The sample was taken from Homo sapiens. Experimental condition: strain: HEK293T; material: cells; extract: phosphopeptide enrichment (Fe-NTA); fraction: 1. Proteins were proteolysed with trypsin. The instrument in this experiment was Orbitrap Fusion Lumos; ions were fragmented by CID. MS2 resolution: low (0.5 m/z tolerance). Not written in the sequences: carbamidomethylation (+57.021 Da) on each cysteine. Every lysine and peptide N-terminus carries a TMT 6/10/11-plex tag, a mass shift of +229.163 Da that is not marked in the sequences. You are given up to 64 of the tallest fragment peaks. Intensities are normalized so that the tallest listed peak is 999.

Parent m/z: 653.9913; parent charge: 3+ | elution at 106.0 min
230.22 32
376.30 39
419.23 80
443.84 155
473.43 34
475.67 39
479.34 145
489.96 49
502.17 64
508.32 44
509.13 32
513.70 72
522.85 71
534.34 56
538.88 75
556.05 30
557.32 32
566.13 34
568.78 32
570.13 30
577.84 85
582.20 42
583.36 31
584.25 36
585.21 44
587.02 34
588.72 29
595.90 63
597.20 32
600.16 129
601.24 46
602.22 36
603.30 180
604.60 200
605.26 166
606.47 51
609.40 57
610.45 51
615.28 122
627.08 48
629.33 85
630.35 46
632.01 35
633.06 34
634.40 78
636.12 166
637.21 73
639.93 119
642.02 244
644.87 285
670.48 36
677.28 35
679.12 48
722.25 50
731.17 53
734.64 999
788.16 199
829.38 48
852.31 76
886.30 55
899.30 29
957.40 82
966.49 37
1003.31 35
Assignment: FILPEGASQGMT[+79.9663]PFR
Assignment confidence: high
Close rivals: n/a
PTMs: phosphorylation on T12 | Chemical formula: C83[13C]4H136N20[15N]O26PS | Calculated monoisotopic mass: 1958.9528 Da | Bonds covered: 8 of 14 | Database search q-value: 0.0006 | Stretches of unproven order: F1-L3, P4-E5, S8-Q9, P13-R15
Assigned peaks:
  419.23 y3
  600.16 y4
  731.17 y5
  788.16 y6
  1003.31 y8
  566.13 y10++
  603.30 b3
  829.38 b5
  886.30 b6
  443.84 b6++
  957.40 b7
  479.34 b7++
  615.28 b10++
  577.84 b9-H2O++
  601.24 y4 iso1